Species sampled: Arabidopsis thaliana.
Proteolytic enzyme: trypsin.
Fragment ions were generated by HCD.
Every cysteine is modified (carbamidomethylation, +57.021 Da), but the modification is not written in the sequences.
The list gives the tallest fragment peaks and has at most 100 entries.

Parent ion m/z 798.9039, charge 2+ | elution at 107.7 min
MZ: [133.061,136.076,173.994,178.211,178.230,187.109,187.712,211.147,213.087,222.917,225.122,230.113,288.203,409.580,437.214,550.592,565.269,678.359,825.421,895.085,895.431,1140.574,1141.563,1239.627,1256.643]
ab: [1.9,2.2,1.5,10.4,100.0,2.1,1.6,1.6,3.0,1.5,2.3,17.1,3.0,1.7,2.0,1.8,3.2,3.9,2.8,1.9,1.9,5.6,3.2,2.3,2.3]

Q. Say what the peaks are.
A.
230.113: y2
1140.574: b10
678.359: b6
565.269: b5
213.087: y2-NH3
825.421: b7
1256.643: y11-NH3
1239.627: b11
437.214: b4
895.431: b8-NH3
133.061: y1

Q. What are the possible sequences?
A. HEGLQIFSIDVQPN
Est. probability: 99%

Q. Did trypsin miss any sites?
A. Missed cleavages: none.

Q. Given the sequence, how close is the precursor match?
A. Against the calculated m/z of 798.9045, the error is -0.7 ppm.